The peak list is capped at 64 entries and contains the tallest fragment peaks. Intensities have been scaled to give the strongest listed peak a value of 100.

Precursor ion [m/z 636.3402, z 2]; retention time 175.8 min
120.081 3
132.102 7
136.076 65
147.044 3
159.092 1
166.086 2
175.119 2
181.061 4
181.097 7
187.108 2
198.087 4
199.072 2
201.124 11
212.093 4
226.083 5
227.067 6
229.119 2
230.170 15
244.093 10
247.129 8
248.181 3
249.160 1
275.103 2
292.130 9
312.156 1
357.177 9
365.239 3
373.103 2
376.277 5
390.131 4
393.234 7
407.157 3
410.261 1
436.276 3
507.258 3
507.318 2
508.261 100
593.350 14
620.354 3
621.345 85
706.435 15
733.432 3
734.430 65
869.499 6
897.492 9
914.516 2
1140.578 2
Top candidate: (+229.16)-YDLLYQDI
Reliability: secure
Theoretical neutral mass: 1270.6648 Da
Precursor error: +0.8 ppm
Explained intensity: 83%
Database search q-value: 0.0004
Measured neutral mass: 1270.666 Da
Order not shown by the fragments: none
Peak labels: 132.102 y1; 136.076 Imm-Y; 229.119 y2-H2O; 230.170 intact tag; 244.093 internal QD; 247.129 y2; 292.130 internal YQ; 357.177 y3-H2O; 365.239 a1; 393.234 b1; 407.157 internal YQD; 508.261 b2; 593.350 a3; 621.345 b3; 706.435 a4; 734.430 b4; 869.499 a5; 897.492 b5; 1140.578 b7

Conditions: The sample comes from Homo sapiens. Experimental condition: material: lung tissue; clinical group: never-smoker lung adenocarcinoma without EGFR or ALK alteration; extract: tryptic peptides, high-pH reversed-phase fraction, global proteome; fraction: 11. The peptides come from proteins digested with trypsin. The instrument in this experiment was Q Exactive; ions were fragmented by HCD.